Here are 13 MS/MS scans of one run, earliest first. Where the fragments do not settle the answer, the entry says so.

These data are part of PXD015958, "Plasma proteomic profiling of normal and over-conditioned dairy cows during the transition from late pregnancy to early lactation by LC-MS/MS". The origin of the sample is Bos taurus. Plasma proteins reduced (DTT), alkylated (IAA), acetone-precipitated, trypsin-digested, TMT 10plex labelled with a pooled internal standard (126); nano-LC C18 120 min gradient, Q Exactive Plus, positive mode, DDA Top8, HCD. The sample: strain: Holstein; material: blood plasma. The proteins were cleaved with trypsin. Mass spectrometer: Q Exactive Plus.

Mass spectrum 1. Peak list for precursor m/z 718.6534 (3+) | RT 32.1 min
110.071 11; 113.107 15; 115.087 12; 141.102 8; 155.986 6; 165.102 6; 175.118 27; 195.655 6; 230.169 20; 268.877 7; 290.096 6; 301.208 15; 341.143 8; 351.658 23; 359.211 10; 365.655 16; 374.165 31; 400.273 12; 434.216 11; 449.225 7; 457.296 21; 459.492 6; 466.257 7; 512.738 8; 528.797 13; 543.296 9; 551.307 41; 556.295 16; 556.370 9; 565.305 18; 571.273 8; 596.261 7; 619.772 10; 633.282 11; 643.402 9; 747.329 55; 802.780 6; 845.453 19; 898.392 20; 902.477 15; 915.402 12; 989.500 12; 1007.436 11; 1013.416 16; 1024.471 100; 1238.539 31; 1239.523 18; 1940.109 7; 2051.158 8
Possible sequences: {"(+229.16)-EC(+57.02)NNPAPQN(+0.98)GGASC(+57.02)PGHR at M+1": "80%"}
Marked peaks:
175.118	y1
466.257	y4
898.392	y9
1013.416	y10
1238.539	y12
619.772	y12^2+
359.211	b1
633.282	b3
747.329	b4
915.402	b6
449.225	y4-NH3
341.143	int(PQN(+0.98))
110.071	imm H
230.169	tag ion

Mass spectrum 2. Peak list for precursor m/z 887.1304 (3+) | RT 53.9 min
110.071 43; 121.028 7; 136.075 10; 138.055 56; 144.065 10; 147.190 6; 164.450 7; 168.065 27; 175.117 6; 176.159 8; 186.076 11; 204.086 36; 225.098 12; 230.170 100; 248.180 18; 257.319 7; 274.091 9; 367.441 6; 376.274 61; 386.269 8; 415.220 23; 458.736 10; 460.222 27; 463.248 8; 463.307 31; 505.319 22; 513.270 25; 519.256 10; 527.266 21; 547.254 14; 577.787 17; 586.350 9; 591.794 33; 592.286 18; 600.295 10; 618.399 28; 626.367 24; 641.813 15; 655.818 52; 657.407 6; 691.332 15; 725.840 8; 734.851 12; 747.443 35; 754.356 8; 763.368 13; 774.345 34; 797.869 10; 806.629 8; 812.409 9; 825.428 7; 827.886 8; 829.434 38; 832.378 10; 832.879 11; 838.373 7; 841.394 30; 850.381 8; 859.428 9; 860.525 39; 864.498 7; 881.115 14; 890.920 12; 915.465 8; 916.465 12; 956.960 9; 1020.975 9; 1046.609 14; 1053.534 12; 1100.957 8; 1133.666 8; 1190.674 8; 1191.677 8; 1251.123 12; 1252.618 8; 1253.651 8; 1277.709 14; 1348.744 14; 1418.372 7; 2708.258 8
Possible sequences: {"(+229.16)-RAEAGDSHEQASGSSVLELEK(+229.16) at M+1": "99%"}
Matched intensity: 57%
Cleavages seen: 17 of 20
Marked peaks:
376.274	y1
505.319	y2
618.399	y3
747.443	y4
860.525	y5
1046.609	y7
1133.666	y8
1190.674	y9
1277.709	y10
1348.744	y11
915.465	y15^2+
386.269	b1
586.350	b3
829.434	b6
415.220	b6^2+
916.465	b7
458.736	b7^2+
1053.534	b8
527.266	b8^2+
591.794	b9^2+
655.818	b10^2+
691.332	b11^2+
734.851	b12^2+
763.368	b13^2+
850.381	b15^2+
1020.975	b18^2+
812.409	b6-NH3
725.840	b12-H2O^2+
754.356	b13-H2O^2+
797.869	b14-H2O^2+
841.394	b15-H2O^2+
890.920	b16-H2O^2+
881.115	precursor-NH3^3+
225.098	int(SH)
110.071	imm H
230.170	tag ion
1191.677	y9 isotope

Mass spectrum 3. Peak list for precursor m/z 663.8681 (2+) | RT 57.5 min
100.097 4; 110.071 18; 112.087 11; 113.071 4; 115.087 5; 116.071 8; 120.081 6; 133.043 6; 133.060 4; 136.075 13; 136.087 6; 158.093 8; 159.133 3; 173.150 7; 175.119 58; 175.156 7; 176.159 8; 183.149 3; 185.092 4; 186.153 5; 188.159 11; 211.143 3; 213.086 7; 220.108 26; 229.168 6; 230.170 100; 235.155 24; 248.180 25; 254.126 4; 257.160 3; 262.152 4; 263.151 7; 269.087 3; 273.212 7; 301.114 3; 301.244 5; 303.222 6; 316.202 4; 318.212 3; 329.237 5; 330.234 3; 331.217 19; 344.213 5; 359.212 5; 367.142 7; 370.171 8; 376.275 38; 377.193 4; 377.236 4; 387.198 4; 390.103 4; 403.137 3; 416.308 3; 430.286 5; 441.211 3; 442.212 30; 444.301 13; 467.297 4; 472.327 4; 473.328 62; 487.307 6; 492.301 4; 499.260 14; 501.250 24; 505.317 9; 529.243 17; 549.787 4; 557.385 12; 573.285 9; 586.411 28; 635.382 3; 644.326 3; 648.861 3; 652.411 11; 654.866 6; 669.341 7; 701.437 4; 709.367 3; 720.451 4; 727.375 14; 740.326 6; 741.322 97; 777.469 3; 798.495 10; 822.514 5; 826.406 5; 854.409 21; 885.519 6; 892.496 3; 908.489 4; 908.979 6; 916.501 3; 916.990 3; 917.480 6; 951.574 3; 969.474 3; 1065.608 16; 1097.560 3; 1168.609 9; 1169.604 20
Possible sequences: {"(+229.16)-D(-18.01)DSPDLPK(+229.16)": "45%", "(+229.16)-DD(-18.01)SPDLPK(+229.16)": "45%"}
Protein: Albumin (ALB, P02769)
Marked peaks (first sequence):
376.275	y1
473.328	y2
586.411	y3
701.437	y4
798.495	y5
885.519	y6
442.212	b2
529.243	b3
741.322	b5
854.409	b6
501.250	a3
654.866	precursor-H2O^2+
230.170	tag ion

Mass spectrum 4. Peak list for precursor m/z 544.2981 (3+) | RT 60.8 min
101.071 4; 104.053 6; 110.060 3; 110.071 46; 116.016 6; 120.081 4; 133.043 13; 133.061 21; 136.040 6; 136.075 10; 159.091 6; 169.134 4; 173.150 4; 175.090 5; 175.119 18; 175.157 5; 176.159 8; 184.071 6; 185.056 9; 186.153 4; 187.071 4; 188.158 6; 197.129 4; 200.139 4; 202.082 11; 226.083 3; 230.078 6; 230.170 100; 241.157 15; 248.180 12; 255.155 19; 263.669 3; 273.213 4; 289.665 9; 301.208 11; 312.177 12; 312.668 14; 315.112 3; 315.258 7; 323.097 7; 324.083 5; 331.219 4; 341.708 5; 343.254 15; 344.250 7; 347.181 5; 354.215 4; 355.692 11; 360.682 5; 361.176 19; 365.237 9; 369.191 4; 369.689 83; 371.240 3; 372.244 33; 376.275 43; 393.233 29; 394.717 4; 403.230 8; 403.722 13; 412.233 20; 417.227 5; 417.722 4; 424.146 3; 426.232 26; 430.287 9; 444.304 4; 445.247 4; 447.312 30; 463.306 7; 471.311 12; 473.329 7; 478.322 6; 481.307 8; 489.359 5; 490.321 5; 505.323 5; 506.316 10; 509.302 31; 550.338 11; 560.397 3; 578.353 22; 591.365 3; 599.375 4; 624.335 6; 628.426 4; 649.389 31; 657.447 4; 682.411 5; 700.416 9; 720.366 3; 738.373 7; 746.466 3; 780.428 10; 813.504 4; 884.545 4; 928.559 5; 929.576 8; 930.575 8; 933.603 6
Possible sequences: {"(+229.16)-AAHN(+0.98)NLMAMAK(+229.16)": "90%", "(+229.16)-AAHNN(+0.98)LMAMAK(+229.16)": "10%"}
Matched intensity: 54%
Cleavages seen: 10 of 10
Protein: Complement component 4A (C4A, A0AAA9S3H4)
Marked peaks (first sequence):
376.275	y1
447.312	y2
578.353	y3
649.389	y4
780.428	y5
301.208	b1
372.244	b2
509.302	b3
255.155	b3^2+
624.335	b4
312.668	b4^2+
738.373	b5
369.689	b5^2+
426.232	b6^2+
430.287	y2-NH3
720.366	b5-H2O
360.682	b5-H2O^2+
361.176	b5-NH3^2+
417.227	b6-H2O^2+
417.722	b6-NH3^2+
273.213	a1
344.250	a2
481.307	a3
202.082	int(N(+0.98)N-CO)
230.078	int(N(+0.98)N)
104.053	imm M
110.071	imm H
230.170	tag ion

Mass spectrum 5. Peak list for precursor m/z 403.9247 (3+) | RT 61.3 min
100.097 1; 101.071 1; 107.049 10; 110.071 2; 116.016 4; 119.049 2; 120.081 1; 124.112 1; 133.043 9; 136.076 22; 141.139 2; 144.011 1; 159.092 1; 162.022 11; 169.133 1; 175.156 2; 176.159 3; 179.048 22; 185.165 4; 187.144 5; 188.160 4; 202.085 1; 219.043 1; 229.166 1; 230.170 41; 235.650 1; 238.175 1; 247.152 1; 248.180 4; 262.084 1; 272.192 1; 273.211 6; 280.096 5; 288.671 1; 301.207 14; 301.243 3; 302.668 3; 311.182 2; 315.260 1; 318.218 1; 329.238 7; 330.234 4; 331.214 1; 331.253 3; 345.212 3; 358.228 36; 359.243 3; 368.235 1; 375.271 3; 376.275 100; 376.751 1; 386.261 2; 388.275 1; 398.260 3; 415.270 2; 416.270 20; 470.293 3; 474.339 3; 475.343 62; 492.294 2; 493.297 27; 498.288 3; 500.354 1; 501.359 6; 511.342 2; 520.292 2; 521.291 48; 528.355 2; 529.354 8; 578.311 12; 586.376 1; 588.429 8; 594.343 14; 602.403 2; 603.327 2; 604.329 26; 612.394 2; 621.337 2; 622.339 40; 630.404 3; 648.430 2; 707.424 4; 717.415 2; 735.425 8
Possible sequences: {"(+229.16)-AGYTLVK(+229.16)": "98%"}
Matched intensity: 67%
Cleavages seen: 6 of 6
Protein: Hemopexin (HPX, Q3SZV7)
Marked peaks:
376.275	y1
475.343	y2
238.175	y2^2+
588.429	y3
301.207	b1
358.228	b2
521.291	b3
622.339	b4
735.425	b5
604.329	b4-H2O
717.415	b5-H2O
273.211	a1
330.234	a2
493.297	a3
594.343	a4
707.424	a5
136.076	imm Y
230.170	tag ion

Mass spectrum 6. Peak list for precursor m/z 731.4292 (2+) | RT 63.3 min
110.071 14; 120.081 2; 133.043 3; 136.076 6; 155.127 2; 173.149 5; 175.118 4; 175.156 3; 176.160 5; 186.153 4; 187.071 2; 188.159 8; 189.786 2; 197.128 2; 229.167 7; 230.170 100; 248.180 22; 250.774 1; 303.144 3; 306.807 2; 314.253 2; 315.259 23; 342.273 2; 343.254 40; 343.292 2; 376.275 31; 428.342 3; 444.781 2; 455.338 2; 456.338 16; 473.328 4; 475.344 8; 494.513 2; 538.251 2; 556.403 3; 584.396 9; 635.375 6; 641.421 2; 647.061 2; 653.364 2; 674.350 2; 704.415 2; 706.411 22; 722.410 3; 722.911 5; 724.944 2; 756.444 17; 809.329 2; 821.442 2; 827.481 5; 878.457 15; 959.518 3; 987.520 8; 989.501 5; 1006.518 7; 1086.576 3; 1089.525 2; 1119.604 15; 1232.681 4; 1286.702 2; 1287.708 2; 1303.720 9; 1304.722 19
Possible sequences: {"(+229.16)-ILQGDAC(+57.02)VK(+229.16)": "99%"}
Matched intensity: 68%
Cleavages seen: 8 of 8
Marked peaks:
376.275	y1
475.344	y2
635.375	y3
706.411	y4
821.442	y5
878.457	y6
1006.518	y7
1119.604	y8
343.254	b1
456.338	b2
584.396	b3
641.421	b4
756.444	b5
827.481	b6
987.520	b7
1086.576	b8
315.259	a1
428.342	a2
556.403	a3
959.518	a7
722.911	precursor-NH3^2+
187.071	int(DA)
133.043	imm C(cam)
230.170	tag ion

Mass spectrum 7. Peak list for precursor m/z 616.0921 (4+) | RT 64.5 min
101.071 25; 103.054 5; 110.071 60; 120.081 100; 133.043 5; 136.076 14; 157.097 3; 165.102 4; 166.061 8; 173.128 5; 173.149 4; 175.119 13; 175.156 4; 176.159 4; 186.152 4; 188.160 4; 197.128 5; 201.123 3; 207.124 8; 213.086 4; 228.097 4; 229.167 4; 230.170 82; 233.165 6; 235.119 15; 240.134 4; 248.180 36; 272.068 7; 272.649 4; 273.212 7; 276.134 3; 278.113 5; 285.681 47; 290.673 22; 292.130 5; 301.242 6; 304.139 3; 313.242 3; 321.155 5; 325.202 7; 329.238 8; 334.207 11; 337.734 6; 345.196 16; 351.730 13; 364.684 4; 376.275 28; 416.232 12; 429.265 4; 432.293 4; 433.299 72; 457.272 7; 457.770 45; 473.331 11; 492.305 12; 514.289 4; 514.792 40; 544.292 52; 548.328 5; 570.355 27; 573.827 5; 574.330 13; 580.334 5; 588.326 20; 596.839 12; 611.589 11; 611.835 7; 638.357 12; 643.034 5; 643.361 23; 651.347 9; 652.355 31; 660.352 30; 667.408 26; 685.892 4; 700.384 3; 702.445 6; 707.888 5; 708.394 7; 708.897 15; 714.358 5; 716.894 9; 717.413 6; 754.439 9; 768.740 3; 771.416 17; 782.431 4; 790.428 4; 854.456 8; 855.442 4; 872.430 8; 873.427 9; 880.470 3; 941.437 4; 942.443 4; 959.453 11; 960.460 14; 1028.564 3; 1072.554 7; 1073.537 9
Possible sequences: not identified

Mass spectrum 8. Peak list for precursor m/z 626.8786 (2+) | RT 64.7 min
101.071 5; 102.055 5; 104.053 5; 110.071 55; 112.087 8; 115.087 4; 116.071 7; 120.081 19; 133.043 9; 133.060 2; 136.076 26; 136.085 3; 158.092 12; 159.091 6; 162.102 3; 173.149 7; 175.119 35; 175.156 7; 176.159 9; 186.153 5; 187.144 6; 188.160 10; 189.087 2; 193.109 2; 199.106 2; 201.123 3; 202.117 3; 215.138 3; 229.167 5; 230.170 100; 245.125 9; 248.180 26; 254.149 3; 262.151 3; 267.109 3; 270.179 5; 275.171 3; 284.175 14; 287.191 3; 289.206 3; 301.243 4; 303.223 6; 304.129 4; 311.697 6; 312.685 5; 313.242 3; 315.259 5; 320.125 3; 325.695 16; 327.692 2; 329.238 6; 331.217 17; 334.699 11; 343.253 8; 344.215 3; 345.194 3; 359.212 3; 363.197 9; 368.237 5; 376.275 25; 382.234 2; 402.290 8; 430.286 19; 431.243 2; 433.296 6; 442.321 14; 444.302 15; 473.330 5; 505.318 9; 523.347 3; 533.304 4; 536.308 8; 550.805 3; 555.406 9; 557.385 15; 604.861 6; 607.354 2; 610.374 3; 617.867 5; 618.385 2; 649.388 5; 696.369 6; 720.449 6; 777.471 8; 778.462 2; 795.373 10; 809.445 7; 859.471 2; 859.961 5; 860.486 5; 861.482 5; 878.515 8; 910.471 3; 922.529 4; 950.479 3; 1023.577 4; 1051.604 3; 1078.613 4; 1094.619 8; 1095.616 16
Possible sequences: {"(+229.16)-TLIYGLTSR": "50%", "(+229.16)-TIIYGSTIR": "20%"}
Marked peaks (first sequence):
175.119	y1
262.151	y2
363.197	y3
533.304	y5
696.369	y6
809.445	y7
922.529	y8
331.217	b1
444.302	b2
557.385	b3
720.449	b4
777.471	b5
158.092	y1-NH3
245.125	y2-NH3
303.223	a1
617.867	precursor-H2O^2+
112.087	imm R-NH3
136.076	imm Y
230.170	tag ion

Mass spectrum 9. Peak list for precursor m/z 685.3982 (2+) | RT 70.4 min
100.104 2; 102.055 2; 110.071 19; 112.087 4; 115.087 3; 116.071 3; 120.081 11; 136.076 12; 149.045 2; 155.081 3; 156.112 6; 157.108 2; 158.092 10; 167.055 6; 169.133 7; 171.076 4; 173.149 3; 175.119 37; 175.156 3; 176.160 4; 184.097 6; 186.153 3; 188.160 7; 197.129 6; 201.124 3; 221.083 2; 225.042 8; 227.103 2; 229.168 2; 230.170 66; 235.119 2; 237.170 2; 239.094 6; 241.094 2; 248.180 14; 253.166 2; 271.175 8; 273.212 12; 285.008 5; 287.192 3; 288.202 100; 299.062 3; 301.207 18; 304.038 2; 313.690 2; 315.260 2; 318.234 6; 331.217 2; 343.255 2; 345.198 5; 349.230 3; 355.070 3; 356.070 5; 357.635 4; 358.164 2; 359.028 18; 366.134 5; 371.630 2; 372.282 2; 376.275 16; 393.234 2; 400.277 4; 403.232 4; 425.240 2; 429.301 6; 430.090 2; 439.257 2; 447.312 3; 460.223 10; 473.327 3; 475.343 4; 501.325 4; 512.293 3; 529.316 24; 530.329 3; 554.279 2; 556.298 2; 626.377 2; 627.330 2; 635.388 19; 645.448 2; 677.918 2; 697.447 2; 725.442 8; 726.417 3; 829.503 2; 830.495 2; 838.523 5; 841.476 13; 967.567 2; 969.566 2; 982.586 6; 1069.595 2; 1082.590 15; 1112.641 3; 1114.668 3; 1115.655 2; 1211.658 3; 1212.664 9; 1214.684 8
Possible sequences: {"(+229.16)-AK(+100.02)PVLEDLR": "90%"}
Matched intensity: 50%
Cleavages seen: 8 of 8
Protein: Apolipoprotein A-I (APOA1, P15497)
Marked peaks:
175.119	y1
288.202	y2
403.232	y3
841.476	y7
1069.595	y8
301.207	b1
529.316	b2
626.377	b3
725.442	b4
838.523	b5
967.567	b6
1082.590	b7
157.108	y1-H2O
158.092	y1-NH3
271.175	y2-NH3
726.417	y6-H2O
512.293	b2-NH3
273.212	a1
501.325	a2
697.447	a4
358.164	int(LED)
425.240	int(K(+100.02)PV)
439.257	int(PVLE)
554.279	int(PVLED)
102.055	imm E
112.087	imm R-NH3
230.170	tag ion

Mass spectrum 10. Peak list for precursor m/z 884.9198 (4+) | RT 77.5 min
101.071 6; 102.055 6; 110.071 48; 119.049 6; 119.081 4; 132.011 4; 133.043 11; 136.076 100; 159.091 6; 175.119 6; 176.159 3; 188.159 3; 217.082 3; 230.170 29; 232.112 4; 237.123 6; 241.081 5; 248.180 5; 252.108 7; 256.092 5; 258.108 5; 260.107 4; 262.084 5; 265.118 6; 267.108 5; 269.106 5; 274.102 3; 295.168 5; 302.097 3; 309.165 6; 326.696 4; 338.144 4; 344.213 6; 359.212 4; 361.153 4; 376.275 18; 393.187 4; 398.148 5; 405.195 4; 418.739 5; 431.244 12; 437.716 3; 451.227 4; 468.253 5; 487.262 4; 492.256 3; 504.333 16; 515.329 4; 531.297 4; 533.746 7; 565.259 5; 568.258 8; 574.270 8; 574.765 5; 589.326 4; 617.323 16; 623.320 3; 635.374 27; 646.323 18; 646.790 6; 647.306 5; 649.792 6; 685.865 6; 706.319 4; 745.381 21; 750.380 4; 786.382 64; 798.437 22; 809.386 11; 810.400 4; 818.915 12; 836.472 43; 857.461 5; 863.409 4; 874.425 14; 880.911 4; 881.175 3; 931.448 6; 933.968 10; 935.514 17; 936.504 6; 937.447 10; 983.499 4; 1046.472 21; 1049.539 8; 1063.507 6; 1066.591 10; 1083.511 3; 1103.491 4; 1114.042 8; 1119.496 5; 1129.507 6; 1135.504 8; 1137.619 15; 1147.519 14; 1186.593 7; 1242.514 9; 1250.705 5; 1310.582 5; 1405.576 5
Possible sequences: {"(+229.16)-NSWQEGDTYTC(+57.02)VVMHE(+14.02)ALHNH(+15.99)YTQK(+229.16)": "30%", "(+229.16)-NSWQEGDTYTC(+57.02)VVMHE(+14.02)ALH(+15.99)NHYTQK(+229.16)": "25%", "(+229.16)-NSWQEGDTYTC(+57.02)VVMH(+15.99)E(+14.02)ALHNHYTQK(+229.16)": "20%", "(+229.16)-NSWQEGDTYTC(+57.02)VVM(+15.99)HE(+14.02)ALHNHYTQK(+229.16)": "15%"}
Marked peaks (first sequence):
376.275	y1
504.333	y2
818.915	y11^2+
933.968	y13^2+
1114.042	y16^2+
344.213	b1
431.244	b2
617.323	b3
745.381	b4
874.425	b5
931.448	b6
1046.472	b7
1147.519	b8
1310.582	b9
1129.507	b8-H2O
589.326	a3
256.092	int(GDT-H2O)
274.102	int(GDT)
302.097	int(EGD)
361.153	int(TC(+57.02)V)
101.071	imm Q
102.055	imm E
110.071	imm H
133.043	imm C(cam)
136.076	imm Y
159.091	imm W
230.170	tag ion

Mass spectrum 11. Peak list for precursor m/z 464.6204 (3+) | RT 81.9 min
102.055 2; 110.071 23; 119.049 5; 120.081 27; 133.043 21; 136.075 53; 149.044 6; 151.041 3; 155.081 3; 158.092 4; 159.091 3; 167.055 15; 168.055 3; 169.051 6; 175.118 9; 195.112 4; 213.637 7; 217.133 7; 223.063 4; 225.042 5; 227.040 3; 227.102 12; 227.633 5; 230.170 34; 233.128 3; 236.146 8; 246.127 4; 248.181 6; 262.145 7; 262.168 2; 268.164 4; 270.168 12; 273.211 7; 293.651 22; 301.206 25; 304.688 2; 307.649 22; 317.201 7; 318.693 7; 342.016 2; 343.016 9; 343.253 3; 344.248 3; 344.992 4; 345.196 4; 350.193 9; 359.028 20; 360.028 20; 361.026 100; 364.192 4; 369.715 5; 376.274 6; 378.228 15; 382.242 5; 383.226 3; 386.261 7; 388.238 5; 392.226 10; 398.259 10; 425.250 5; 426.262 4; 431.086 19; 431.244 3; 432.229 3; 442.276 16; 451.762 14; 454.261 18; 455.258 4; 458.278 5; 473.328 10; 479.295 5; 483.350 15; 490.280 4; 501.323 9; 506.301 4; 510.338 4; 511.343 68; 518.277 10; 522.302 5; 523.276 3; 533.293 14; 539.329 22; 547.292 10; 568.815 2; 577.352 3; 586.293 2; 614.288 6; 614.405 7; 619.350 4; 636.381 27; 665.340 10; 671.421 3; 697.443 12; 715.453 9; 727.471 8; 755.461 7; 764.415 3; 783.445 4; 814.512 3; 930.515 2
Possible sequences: {"(+229.16)-APLPFPPPGLR at M+1": "99%"}
Matched intensity: 32%
Cleavages seen: 8 of 10
Marked peaks:
175.118	y1
442.276	y4
539.329	y5
270.168	y5^2+
636.381	y6
318.693	y6^2+
783.445	y7
392.226	y7^2+
301.206	b1
398.259	b2
511.343	b3
755.461	b5
158.092	y1-NH3
425.250	y4-NH3
522.302	y5-NH3
619.350	y6-NH3
273.211	a1
483.350	a3
727.471	a5
458.278	precursor-H2O^3+
268.164	int(PGL)
120.081	imm F
230.170	tag ion

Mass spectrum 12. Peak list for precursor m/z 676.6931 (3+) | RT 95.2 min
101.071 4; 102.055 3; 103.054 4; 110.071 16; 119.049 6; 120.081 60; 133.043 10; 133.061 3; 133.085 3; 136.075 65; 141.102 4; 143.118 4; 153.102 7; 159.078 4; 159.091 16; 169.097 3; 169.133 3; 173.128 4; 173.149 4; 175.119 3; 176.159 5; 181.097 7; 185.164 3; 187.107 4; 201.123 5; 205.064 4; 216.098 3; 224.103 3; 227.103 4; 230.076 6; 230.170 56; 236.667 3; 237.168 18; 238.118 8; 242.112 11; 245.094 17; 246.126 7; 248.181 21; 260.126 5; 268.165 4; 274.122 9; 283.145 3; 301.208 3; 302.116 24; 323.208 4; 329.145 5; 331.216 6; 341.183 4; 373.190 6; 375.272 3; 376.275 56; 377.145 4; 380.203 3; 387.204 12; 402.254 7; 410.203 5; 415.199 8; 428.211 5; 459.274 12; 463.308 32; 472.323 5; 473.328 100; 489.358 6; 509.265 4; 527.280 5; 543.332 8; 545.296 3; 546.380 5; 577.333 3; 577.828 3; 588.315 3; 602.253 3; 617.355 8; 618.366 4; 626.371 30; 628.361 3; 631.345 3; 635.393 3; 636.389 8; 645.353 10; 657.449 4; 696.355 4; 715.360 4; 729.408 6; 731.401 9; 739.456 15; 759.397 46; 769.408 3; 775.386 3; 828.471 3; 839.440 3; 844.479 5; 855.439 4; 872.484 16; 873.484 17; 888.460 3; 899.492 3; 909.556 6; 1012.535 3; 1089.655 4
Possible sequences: {"TGTVSVVC(+57.02)LVNDFYPK(+229.16)": "75%"}
Marked peaks:
376.275	y1
473.328	y2
237.168	y2^2+
636.389	y3
1012.535	y6
159.078	b2
260.126	b3
545.296	b6
242.112	b3-H2O
341.183	b4-H2O
428.211	b5-H2O
527.280	b6-H2O
329.145	int(VND)
373.190	int(VC(+57.02)L)
377.145	int(NDF)
120.081	imm F
133.043	imm C(cam)
136.075	imm Y
230.170	tag ion

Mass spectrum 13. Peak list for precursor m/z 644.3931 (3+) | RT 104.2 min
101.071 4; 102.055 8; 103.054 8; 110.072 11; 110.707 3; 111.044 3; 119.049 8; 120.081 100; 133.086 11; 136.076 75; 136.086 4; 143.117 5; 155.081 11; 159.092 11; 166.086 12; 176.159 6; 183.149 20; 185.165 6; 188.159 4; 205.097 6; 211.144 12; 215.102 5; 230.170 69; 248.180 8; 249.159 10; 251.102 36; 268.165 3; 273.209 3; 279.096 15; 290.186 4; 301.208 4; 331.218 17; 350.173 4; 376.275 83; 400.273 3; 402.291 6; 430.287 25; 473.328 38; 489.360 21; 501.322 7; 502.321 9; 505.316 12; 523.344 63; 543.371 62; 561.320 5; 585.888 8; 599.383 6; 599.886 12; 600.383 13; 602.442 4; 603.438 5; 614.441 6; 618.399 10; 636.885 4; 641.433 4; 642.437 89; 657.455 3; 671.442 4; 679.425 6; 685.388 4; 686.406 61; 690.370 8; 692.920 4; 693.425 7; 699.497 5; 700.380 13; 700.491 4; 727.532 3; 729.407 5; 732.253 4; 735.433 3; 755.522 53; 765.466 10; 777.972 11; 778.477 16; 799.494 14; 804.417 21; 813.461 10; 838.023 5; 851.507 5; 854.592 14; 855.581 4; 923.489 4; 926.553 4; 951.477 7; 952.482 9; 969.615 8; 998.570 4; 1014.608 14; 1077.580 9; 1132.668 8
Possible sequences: {"(+229.16)-TVLVLVN(+0.98)YIYFK(+229.16)": "99%"}
Matched intensity: 60%
Cleavages seen: 11 of 11
Marked peaks:
376.275	y1
523.344	y2
686.406	y3
799.494	y4
1077.580	y6
331.218	b1
430.287	b2
543.371	b3
642.437	b4
755.522	b5
854.592	b6
969.615	b7
1132.668	b8
402.291	a2
614.441	a4
727.532	a5
215.102	int(VN(+0.98))
251.102	int(N(+0.98)Y-CO)
279.096	int(N(+0.98)Y)
120.081	imm F
136.076	imm Y
230.170	tag ion